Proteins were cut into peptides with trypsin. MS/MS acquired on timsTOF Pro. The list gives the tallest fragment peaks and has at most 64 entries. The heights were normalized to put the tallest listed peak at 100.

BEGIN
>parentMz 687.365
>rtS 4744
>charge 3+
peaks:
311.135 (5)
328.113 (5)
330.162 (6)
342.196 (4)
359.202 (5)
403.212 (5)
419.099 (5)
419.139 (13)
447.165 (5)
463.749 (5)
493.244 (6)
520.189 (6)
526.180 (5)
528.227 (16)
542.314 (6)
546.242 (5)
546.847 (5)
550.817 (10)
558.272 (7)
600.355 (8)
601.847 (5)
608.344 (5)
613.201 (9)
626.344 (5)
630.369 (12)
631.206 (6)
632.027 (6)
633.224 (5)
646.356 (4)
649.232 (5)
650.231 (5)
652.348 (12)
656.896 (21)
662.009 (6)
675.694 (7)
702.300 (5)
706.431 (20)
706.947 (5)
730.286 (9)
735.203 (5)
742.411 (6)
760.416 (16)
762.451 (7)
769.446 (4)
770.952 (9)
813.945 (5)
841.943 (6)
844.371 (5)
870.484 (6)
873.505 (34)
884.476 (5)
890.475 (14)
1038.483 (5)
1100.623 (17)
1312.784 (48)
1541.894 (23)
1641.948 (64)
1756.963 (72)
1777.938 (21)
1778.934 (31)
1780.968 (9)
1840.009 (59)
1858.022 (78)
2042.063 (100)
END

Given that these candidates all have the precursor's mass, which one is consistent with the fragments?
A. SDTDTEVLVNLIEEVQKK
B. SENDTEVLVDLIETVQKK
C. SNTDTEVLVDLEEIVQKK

A, SDTDTEVLVNLIEEVQKK.

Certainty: secure, 99%
Fragment matches:
419.139 → b(4)
520.189 → b(5)
550.817 → y(9) 2+
600.355 → y(10) 2+
649.232 → b(6)
656.896 → y(11) 2+
706.431 → y(12) 2+
730.286 → b(7)-H2O
742.411 → y(6)-H2O
760.416 → y(6)
770.952 → y(13) 2+
873.505 → y(7)
1100.623 → y(9)
1312.784 → y(11)
1641.948 → y(14)
1756.963 → y(15)
1840.009 → y(16)-H2O
1858.022 → y(16)